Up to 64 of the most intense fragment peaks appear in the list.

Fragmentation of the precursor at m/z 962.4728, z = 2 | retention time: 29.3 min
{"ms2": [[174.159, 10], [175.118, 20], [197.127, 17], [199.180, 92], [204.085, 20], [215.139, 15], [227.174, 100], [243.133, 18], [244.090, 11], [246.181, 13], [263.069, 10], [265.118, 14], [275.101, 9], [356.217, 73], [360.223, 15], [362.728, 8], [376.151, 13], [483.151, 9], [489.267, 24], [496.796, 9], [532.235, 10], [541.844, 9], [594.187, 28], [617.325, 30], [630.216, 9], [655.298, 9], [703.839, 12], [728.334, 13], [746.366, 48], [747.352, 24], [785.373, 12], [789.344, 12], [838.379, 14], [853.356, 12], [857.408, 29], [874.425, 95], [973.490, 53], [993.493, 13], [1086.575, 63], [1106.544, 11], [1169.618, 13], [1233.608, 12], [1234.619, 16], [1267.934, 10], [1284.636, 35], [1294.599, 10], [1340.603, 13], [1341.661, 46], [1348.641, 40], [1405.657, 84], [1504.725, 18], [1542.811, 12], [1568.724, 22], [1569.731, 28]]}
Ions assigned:
- 246.181: y2 +VK
- 360.223: y3 +N
- 489.267: y4 +E
- 617.325: y5 +Q
- 746.366: y6 +E
- 874.425: y7 +Q
- 973.490: y8 +V
- 1086.575: y9 +L
- 1233.608: y10 +M(ox)
- 1348.641: y11 +N(deam)
- 1405.657: y12 +G
- 1568.724: y13 +Y
- 227.174: b2 +LL
- 356.217: b3 +E
- 857.408: y7-NH3
- 1169.618: y10-CH4SO
- 1284.636: y11-CH4SO
- 1341.661: y12-CH4SO
- 1504.725: y13-CH4SO
- 199.180: a2
- 215.139: internal-LE-CO
- 243.133: internal-LE
- 263.069: internal-N(deam)M(ox)
- 376.151: internal-N(deam)M(ox)L
- 483.151: internal-YGN(deam)M(ox)
- 1234.619: y10 isotope
- 1569.731: y13 isotope
Best candidate: LLEYGN(deam)M(ox)LVQEQENVK
Conf.: very high, 98%
Alternative assignments: none found
Modified residues: deamidation on N6 and oxidation on M7
Elemental formula: C83H134N20O30S
Theoretical neutral mass: 1922.9295 Da
Precursor mass error: +0.8 ppm
Intensity explained: 74%
Bonds covered: 13 of 15

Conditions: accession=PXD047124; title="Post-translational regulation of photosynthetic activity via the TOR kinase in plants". Taxonomy: Nicotiana benthamiana. The sample: material: leaf; treatment: biotin labelling; time: 30 min; extract: streptavidin enrichment of biotinylated proteins. Proteins were subjected to digestion with trypsin. Instrument used: Q Exactive. Fragmentation used: HCD.